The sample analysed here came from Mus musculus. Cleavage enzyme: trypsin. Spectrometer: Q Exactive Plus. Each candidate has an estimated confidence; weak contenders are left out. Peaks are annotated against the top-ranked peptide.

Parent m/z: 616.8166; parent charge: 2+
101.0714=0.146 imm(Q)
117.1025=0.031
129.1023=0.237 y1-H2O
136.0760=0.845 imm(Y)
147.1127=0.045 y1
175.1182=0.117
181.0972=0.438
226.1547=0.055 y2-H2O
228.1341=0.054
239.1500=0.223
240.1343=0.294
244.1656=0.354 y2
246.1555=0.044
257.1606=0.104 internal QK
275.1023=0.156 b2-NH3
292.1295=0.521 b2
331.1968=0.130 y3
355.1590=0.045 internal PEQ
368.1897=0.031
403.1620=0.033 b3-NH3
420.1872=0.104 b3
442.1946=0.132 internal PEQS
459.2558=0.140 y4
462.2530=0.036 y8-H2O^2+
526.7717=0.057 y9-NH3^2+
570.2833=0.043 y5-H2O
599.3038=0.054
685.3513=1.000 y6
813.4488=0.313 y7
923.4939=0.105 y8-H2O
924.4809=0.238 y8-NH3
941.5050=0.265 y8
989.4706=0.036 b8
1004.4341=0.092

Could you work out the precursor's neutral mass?
Using (m/z − 1.00728) × 2, the mass is 1231.619 Da.

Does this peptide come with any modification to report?
Negative.

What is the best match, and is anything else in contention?
1. YQQKPEQSPK (firm)

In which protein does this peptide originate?
Ig kappa chain V-V region MOPC 21 (P01634), residues 65 to 74 (other genes whose proteins hold it: 2).

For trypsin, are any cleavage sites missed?
No.